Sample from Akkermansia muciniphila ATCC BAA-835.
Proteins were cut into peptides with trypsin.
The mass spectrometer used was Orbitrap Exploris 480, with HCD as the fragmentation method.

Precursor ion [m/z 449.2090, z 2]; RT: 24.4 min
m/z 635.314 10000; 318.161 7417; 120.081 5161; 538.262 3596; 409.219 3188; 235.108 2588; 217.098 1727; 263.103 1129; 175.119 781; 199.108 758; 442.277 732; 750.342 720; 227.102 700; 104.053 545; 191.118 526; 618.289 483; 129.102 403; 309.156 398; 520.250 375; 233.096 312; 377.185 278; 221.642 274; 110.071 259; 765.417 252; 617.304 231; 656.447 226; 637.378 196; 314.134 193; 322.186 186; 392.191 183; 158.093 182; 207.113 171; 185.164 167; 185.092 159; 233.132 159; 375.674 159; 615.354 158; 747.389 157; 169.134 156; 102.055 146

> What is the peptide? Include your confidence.
FDPESFR
Reliability: almost certain

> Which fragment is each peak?
102.06 → Imm-E
120.08 → Imm-F
158.09 → y1-NH3
175.12 → y1
199.11 → internal PE-CO
227.10 → internal PE
235.11 → a2
263.10 → b2
309.16 → y5-H2O^2
314.13 → internal PES
318.16 → y5^2
322.19 → y2
375.67 → y6^2
392.19 → y3-NH3
409.22 → y3
520.25 → y4-H2O
538.26 → y4
617.30 → y5-H2O
618.29 → y5-NH3
635.31 → y5
750.34 → y6

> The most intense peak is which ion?
The ion observed at m/z 635.314 is y5. It represents the last 5 residues (PESFR), charge 1+.

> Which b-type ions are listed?
b2.

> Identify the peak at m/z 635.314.
The peak at m/z 635.314 is y5: the last 5 residues (PESFR), charge 1+.